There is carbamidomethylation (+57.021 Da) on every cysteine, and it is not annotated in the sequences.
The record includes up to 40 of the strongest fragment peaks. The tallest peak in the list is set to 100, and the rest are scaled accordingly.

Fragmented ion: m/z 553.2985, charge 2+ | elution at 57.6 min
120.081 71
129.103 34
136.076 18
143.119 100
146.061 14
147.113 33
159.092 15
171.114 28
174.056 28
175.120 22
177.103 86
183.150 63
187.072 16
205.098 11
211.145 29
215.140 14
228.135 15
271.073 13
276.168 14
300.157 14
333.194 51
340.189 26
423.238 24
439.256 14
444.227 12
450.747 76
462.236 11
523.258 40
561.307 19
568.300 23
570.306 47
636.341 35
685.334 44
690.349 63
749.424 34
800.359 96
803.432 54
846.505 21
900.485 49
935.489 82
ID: GIGELISSAMK (90%)
Modified residues: none
Formula: C47H84N12O16S
Error: -2.2 ppm
Matched intensity: 28%
Neutral mass: 1104.582 Da
Matched peaks: 147.113 -> y1+, 523.258 -> y5+, 636.341 -> y6+, 749.424 -> y7+, 935.489 -> y9+, 171.114 -> b2+, 228.135 -> b3+, 129.103 -> y1-H2O+, 143.119 -> a2+, 300.157 -> int(IGE)

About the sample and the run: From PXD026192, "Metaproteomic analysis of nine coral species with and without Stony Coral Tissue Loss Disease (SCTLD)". Experimental condition: organism: Colpophyllia natans; material: coral nubbin (tissue with skeleton). Digest: trypsin. Note that the instrument was Orbitrap Fusion Lumos.